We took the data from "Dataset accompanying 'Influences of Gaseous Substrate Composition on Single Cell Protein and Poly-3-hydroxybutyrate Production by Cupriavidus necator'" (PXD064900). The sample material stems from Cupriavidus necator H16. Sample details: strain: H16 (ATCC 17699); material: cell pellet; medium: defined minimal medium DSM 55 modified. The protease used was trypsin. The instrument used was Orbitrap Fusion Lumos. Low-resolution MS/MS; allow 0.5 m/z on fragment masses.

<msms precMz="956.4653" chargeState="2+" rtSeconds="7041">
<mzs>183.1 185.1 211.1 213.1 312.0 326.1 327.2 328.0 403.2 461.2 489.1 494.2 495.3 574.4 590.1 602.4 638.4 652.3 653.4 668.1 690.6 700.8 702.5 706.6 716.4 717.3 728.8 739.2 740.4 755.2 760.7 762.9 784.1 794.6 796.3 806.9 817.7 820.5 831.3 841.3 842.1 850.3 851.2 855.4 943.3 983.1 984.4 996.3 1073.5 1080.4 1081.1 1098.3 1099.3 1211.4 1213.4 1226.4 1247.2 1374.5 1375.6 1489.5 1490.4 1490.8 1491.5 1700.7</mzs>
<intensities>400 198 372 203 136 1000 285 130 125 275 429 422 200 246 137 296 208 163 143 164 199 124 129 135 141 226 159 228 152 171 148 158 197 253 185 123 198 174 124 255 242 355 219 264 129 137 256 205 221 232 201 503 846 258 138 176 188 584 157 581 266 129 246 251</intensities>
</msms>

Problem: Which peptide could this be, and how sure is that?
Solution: LVPLDYIDEDSGTPSYK
Match confidence: high

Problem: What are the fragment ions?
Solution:
- 185.1: a2+
- 213.1: b2+
- 494.2: y4+
- 652.3: y6+
- 739.2: y7+
- 796.3: b7-H2O+
- 850.3: y15++
- 1098.3: y10+
- 1211.4: y11+
- 1374.5: y12+
- 1375.6: y12+ iso1
- 1489.5: y13+
- 1490.4: y13+ iso1

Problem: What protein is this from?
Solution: FdhF/YdeP family oxidoreductase (cbbB, Q0K1F2), residues 729 to 745.